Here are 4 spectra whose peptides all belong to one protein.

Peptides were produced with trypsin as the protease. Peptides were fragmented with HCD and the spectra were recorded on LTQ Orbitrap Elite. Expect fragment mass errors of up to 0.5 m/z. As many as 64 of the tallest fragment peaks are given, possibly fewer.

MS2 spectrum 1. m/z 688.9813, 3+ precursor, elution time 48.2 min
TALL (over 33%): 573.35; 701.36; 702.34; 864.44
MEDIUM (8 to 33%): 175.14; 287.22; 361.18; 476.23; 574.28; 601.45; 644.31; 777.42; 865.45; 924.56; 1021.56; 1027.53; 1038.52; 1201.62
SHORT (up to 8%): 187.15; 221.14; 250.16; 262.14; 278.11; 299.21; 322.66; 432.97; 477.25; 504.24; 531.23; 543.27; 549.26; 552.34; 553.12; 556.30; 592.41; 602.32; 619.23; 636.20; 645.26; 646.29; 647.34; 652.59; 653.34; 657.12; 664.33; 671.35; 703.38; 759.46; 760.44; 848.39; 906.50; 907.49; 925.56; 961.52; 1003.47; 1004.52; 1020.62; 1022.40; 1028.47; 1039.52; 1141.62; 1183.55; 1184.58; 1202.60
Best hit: LGTNYDLFNYYGAPDADR, very high, 99%
Fragment ions: 701.36 y7 | 573.35 y5 | 864.44 y8 | 702.34 y7 isotope | 287.22 y5++ | 1038.52 b9 | 361.18 y3 | 865.45 y8 isotope | 574.28 y5 isotope | 644.31 y6 | 1201.62 b10 | 175.14 y1 | 601.45 b10++ | 476.23 y4 | 777.42 b7 | 1021.56 b9-NH3 | 1027.53 y9 | 924.56 b8 | 1202.60 b10 isotope | 1184.58 b10-NH3 | 1039.52 b9 isotope | 664.33 b6 | 549.26 b5 | 760.44 b7-NH3 | 556.30 y5-NH3 | 1022.40 b9-NH3 isotope | 925.56 b8 isotope | 1028.47 y9 isotope | 646.29 b6-H2O | 645.26 y6 isotope | 907.49 b8-NH3 | 1141.62 y10 | 322.66 y6++ | 906.50 b8-H2O | 477.25 y4 isotope | 1183.55 b10-H2O

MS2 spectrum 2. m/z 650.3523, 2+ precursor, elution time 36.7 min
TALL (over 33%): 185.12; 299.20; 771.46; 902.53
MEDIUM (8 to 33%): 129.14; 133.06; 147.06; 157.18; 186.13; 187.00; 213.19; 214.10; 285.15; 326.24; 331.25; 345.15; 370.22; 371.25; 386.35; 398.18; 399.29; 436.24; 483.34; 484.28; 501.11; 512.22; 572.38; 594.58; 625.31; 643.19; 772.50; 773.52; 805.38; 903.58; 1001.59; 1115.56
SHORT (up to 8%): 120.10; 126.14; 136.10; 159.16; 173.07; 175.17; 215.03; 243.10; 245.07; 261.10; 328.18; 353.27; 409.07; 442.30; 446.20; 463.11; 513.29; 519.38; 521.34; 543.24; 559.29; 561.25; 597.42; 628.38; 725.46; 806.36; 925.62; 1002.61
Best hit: LANVMPIDDAIK, very high, 99%
Fragment ions: 771.46 y7 | 902.53 y8 | 299.20 b3 | 185.12 b2 | 772.50 y7 isotope | 903.58 y8 isotope | 512.22 b5-NH3 | 370.22 a4 | 157.18 a2 | 1115.56 y10 | 129.14 y1-H2O | 147.06 y1 | 398.18 b4 | 386.35 y7++ | 331.25 y3 | 1001.59 y9 | 446.20 y4 | 543.24 y5-H2O | 243.10 y2-NH3 | 513.29 b5-NH3 isotope | 561.25 y5 | 1002.61 y9 isotope

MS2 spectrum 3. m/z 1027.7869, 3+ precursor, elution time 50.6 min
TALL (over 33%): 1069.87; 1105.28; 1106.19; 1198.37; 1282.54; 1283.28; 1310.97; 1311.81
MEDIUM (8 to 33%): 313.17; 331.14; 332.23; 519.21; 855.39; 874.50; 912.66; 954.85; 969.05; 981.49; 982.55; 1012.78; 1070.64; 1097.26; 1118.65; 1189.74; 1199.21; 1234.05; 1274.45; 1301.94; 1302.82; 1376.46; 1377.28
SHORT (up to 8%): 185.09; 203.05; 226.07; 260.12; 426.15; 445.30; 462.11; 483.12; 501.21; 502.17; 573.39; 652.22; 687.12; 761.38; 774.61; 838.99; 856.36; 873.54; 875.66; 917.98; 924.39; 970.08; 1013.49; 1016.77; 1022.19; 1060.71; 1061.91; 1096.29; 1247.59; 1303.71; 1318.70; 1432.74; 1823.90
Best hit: DSQMGPAWANSLFEDNAEHGYGMQLGQK, very high, 99%
Fragment ions: 1310.97 y24++ | 1282.54 y23++ | 1105.28 y20++ | 1198.37 y21++ | 1069.87 y19++ | 855.39 b8-H2O or y23+++ | 1376.46 y25++ | 331.14 b3 | 313.17 b3-H2O | 332.23 y3 | 519.21 b5 | 1118.65 y10 | 912.66 y16++ | 981.49 y9 | 1234.05 y22++ | 954.85 y26-H2O+++ or y26-NH3+++ | 1189.74 b22++ | 1012.78 y18++ | 969.05 y17++ | 1301.94 y24-H2O++ or y24-NH3++ | 462.11 b4 | 838.99 y15++ | 774.61 y14++ | 501.21 b5-H2O | 1432.74 y13 | 203.05 b2 | 1247.59 y11 | 924.39 y8 | 185.09 b2-H2O | 1823.90 y16 | 445.30 y4 | 1060.71 y19-H2O++ | 1318.70 y12 | 260.12 b5++ | 761.38 y7 | 573.39 y5

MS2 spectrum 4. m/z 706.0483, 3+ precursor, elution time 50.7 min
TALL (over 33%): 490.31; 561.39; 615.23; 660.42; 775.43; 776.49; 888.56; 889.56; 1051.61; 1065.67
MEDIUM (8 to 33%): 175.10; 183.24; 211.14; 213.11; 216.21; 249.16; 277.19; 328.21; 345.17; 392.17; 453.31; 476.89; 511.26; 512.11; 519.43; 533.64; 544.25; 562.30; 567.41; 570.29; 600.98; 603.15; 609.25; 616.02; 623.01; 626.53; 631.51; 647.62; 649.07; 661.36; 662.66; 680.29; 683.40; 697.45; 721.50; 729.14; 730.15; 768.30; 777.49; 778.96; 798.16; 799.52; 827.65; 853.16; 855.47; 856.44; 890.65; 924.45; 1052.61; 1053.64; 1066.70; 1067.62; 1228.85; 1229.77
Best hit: SKEPGALGDPLYLDVATTLR, very high, 99%
Fragment ions: 775.43 y7 | 561.39 y5 | 888.56 y8 | 660.42 y6 | 1051.61 y9 | 490.31 y4 | 776.49 y7 isotope | 615.23 b12++ | 1065.67 b11 | 1052.61 y9 isotope | 855.47 b9 | 562.30 y5 isotope | 1066.70 b11 isotope | 661.36 y6 isotope | 729.14 b14++ | 631.51 y11++ | 476.89 b10++ | 533.64 b11++ | 856.44 b9 isotope | 175.10 y1 | 216.21 b2 | 345.17 b3 | 683.40 b7 | 570.29 b6 | 328.21 b3-NH3

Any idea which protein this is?
Pyruvate:ferredoxin oxidoreductase (Ccel_0016, B8I3S7, Ruminiclostridium cellulolyticum).

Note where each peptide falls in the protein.
LGTNYDLFNYYGAPDADR (254-271), SKEPGALGDPLYLDVATTLR (330-349), LANVMPIDDAIK (571-582), DSQMGPAWANSLFEDNAEHGYGMQLGQK (865-892).

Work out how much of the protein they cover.
They account for 78 of the protein's 1183 residues (7%).